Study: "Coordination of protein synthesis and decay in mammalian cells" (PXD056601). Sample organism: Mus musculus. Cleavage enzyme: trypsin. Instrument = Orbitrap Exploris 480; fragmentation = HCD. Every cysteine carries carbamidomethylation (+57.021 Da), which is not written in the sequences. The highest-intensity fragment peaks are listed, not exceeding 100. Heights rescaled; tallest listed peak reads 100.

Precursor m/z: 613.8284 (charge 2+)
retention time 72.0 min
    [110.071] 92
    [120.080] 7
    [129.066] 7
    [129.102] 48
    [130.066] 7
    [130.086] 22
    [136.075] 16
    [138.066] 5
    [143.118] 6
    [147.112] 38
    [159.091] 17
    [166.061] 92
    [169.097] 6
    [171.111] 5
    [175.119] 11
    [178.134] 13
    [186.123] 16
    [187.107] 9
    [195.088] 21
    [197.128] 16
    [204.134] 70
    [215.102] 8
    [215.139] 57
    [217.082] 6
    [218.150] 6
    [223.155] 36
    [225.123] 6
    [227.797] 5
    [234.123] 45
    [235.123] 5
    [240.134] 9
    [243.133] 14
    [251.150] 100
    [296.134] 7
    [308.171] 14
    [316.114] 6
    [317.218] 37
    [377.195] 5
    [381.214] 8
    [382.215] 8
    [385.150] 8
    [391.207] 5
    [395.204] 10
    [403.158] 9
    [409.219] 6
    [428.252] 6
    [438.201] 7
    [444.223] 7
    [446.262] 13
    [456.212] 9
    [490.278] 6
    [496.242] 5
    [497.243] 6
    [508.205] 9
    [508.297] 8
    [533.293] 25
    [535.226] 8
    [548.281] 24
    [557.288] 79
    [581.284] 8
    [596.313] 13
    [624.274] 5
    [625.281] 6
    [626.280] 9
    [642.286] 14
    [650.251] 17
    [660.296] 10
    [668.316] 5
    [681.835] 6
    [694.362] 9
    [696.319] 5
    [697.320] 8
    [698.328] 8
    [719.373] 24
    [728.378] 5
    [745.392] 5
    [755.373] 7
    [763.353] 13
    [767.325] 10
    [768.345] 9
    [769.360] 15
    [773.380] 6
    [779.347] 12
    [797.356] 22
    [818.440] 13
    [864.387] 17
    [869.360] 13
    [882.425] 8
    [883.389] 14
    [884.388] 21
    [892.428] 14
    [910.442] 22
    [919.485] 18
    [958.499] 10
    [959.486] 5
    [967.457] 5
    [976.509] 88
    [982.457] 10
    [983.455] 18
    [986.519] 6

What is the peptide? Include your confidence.
IHGTVWSEIGK - 0.99

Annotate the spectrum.
147.112 y1, 204.134 y2, 317.218 y3, 446.262 y4, 533.293 y5, 719.373 y6, 818.440 y7, 919.485 y8, 976.509 y9, 557.288 y10(2+), 251.150 b2, 308.171 b3, 409.219 b4, 694.362 b6, 391.207 b7(2+), 910.442 b8, 129.102 y1-H2O, 130.086 y1-NH3, 186.123 y2-H2O, 187.107 y2-NH3, 428.252 y4-H2O, 958.499 y9-H2O, 959.486 y9-NH3, 548.281 y10-H2O(2+), 490.278 b5-H2O, 892.428 b8-H2O, 223.155 a2, 143.118 int(IG-CO), 171.111 int(IG), 195.088 int(HG), 215.139 int(EI-CO), 217.082 int(SE), 225.123 int(EI-H2O), 243.133 int(EI), 296.134 int(HGT), 385.150 int(WSE-H2O), 395.204 int(HGTV), 403.158 int(WSE), 444.223 int(GTVW), 110.071 H immonium, 159.091 W immonium

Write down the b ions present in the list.
b2, b3, b4, b6, b7 and b8.

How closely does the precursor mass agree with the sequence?
The calculated m/z comes out at 613.8300, for an error of -2.7 ppm.